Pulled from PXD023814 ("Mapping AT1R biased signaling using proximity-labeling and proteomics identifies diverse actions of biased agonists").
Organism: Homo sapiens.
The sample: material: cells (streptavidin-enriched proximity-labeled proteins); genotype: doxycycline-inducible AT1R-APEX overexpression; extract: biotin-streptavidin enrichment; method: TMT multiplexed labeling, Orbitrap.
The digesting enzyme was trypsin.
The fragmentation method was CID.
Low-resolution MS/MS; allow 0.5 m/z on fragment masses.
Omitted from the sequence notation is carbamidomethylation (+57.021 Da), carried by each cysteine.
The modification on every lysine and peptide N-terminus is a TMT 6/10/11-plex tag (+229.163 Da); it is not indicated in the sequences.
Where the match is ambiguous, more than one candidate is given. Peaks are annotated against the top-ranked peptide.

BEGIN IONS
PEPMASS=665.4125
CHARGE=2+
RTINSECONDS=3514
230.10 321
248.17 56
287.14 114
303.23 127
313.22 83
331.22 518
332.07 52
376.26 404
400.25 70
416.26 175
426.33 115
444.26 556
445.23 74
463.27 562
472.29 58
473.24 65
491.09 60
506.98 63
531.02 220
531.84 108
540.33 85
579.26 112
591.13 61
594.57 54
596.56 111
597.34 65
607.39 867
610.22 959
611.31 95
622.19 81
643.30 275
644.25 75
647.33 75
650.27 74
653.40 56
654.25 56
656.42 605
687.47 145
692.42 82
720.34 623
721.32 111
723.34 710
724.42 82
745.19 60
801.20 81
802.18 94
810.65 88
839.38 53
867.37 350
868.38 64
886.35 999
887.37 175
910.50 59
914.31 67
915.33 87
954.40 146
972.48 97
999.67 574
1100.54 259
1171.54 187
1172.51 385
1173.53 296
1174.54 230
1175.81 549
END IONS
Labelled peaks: 886.35 y5; 610.22 y3; 607.39 b3; 723.34 y4; 720.34 b4; 656.42 prec-H2O 2+; 999.67 y6; 463.27 y2; 444.26 b2; 331.22 b1; 376.26 y1; 867.37 b5; 416.26 a2; 887.37 y5 isotope; 954.40 b6; 303.23 a1; 426.33 b2-H2O; 579.26 a3; 721.32 b4 isotope; 611.31 y3 isotope; 692.42 a4; 724.42 y4 isotope; 839.38 a5
ID: TIYLFSK (confidence 99%)
Monoisotopic mass: 1328.8110 Da; Mass error: -0.4 ppm; Cleavages seen: 6 of 6; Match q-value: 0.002; Organism: Homo sapiens; Cleavage: one end was not made by the enzyme; Order taken from the database: none